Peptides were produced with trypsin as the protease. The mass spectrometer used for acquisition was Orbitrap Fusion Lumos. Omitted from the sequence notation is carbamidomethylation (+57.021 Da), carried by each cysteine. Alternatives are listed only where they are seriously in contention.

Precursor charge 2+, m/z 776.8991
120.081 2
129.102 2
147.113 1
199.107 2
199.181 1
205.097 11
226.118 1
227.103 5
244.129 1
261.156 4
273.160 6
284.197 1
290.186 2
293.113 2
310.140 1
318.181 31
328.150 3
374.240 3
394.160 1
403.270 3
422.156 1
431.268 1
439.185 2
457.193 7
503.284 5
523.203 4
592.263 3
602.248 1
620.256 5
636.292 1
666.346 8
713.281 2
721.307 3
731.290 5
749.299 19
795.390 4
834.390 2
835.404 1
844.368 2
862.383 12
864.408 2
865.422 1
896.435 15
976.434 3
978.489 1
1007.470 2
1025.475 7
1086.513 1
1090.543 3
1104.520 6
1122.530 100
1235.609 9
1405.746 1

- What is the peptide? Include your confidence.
  FGILPETEYEINK, 99%

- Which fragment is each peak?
  147.113 y1+; 261.156 y2+; 374.240 y3+; 503.284 y4+; 666.346 y5+; 795.390 y6+; 896.435 y7+; 1025.475 y8+; 1122.530 y9+; 1235.609 y10+; 205.097 b2+; 318.181 b3+; 431.268 b4+; 129.102 y1-H2O+; 244.129 y2-NH3+; 1007.470 y8-H2O+; 1104.520 y9-H2O+; 290.186 a3+; 403.270 a4+; 199.107 internal-PE-CO; 227.103 internal-PE; 284.197 internal-GIL; 293.113 internal-EY; 310.140 internal-PET-H2O; 328.150 internal-PET; 394.160 internal-TEY; 422.156 internal-EYE; 457.193 internal-PETE; 523.203 internal-ETEY; 620.256 internal-PETEY; 749.299 internal-PETEYE; 120.081 immonium F